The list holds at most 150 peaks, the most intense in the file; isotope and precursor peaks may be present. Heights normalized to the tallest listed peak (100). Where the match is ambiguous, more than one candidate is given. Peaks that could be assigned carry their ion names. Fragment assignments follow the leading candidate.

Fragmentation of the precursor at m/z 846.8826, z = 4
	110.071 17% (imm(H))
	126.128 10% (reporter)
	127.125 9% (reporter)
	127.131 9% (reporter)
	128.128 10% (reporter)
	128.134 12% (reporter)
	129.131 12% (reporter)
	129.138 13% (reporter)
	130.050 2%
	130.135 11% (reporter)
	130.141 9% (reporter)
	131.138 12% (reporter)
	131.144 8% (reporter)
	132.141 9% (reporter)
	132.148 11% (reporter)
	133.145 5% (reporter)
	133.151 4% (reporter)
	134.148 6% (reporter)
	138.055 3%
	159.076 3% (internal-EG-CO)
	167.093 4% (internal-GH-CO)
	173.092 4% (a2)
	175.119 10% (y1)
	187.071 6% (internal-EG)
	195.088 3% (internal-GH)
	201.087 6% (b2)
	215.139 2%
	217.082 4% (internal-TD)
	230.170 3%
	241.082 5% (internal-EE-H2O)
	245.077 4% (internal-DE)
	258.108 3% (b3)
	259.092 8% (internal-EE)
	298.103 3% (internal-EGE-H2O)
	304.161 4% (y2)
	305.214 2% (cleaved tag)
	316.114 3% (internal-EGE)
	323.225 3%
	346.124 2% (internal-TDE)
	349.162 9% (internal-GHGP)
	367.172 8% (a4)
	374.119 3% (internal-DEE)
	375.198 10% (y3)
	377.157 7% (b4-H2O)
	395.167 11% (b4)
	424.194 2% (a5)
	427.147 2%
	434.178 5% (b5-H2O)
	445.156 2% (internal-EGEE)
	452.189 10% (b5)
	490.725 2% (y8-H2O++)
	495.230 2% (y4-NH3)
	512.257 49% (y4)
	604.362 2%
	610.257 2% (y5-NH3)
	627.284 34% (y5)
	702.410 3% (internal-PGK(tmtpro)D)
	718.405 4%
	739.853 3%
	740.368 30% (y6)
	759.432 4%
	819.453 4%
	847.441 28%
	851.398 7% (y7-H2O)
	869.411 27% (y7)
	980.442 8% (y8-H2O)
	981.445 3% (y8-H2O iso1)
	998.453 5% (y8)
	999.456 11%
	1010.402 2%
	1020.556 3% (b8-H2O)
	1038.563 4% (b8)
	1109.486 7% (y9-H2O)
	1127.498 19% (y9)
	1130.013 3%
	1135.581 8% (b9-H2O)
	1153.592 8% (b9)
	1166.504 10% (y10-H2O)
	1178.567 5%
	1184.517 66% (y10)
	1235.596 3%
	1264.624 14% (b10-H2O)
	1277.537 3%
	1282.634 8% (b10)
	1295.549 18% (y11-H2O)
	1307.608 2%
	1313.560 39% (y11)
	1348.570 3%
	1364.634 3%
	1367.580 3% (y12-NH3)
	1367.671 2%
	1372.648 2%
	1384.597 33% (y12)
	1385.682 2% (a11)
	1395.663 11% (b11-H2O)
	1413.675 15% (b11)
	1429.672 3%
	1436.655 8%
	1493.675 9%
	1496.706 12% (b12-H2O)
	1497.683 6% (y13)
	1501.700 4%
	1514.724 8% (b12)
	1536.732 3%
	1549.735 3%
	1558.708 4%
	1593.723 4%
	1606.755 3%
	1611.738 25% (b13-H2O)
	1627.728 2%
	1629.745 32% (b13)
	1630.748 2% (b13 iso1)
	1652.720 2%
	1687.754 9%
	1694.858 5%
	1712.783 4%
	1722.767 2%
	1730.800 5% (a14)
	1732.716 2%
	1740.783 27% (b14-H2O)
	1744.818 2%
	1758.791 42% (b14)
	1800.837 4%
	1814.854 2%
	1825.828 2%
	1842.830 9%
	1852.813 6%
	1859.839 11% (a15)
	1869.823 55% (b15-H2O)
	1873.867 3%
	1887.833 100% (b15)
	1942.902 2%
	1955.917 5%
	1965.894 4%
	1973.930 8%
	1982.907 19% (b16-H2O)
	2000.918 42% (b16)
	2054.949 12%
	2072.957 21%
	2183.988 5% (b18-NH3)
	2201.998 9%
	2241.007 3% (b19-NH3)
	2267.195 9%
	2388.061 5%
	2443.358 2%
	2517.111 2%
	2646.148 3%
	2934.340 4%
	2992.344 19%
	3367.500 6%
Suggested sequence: EAGHGPGK(tmtpro)DEMTDEELAEGEEEIDHAER (confidence 0.99)
Modified residues: a TMTpro tag on K8
Formula: C132[13C]7H215N37[15N]2O57S
Error: -0.2 ppm
Explained intensity: 79%
Protein: Plasma membrane calcium-transporting ATPase 3 (Atp2b3, Q64568)
Organism: Rattus norvegicus
Observed mass: 3383.501 Da
Order taken from the database: E1-A2, P6-K8

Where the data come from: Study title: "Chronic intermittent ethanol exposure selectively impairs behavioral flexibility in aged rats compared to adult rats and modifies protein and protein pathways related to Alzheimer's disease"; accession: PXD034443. Species sampled: Rattus norvegicus. Sample conditions: material: hippocampus; time: young adult (8 weeks old at start); tmt mix: ethanol gavage and water gavage rats; fraction: 17. The enzyme used for digestion was trypsin. Acquisition was done on Q Exactive HF.